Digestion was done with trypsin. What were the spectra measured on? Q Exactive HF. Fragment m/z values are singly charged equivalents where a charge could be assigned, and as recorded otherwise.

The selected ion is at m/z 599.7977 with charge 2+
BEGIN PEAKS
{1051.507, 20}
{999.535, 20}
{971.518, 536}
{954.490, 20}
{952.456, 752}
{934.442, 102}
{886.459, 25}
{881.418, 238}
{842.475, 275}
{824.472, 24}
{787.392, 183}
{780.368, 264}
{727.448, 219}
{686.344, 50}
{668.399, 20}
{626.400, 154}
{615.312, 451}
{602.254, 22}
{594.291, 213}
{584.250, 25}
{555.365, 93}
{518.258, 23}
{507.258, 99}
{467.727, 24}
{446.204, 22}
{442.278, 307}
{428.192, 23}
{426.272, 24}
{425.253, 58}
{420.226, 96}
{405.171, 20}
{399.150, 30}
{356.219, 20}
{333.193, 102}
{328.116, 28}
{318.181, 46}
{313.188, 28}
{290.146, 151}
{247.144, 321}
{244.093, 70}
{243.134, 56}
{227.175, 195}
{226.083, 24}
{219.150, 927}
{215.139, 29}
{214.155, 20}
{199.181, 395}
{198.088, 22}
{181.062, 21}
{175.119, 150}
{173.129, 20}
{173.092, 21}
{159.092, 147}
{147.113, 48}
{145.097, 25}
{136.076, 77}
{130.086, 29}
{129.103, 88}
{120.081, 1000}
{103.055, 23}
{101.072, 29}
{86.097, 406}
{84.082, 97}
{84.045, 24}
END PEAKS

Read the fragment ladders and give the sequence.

Precursor m/z 599.7977 at 2+ works out to 1197.581 Da neutral mass.

y-ion series, C-terminus onward, starting at 19.018 (water plus a proton):
y1 147.113: +128.095 = K
y2 333.193: +186.080 = W
y3 420.226: +87.033 = S
y4 507.258: +87.032 = S
y5 594.291: +87.033 = S
y6 780.368: +186.077 = W
y7 881.418: +101.050 = T
y8 952.456: +71.038 = A
Last y ion to whole peptide (MH+): 246.13 = possibly F + V (order not shown)

b series (read from the N-terminus; start 1.007, a proton):
b2 247.144: +246.137 = possibly F + V (order not shown)
b3 318.181: +71.037 = A

Partial sequence: <gap 246.137>ATWSSSWK.

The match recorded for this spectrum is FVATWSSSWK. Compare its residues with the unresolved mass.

246.137: FV, 246.137 by calculation
Whole peptide: calculated 1197.582 Da, measured 1197.581.

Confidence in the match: 99%
Peak labels: 147.113 is y1, 333.193 is y2, 420.226 is y3, 507.258 is y4, 594.291 is y5, 780.368 is y6, 881.418 is y7, 952.456 is y8, 247.144 is b2, 318.181 is b3, 129.103 is y1-H2O, 130.086 is y1-NH3, 934.442 is y8-H2O, 467.727 is y8-H2O++, 219.150 is a2, 145.097 is int. AT-CO, 173.092 is int. AT, 446.204 is int. ATWS, 84.082 is imm(K-NH3), 120.081 is imm(F), 159.092 is imm(W)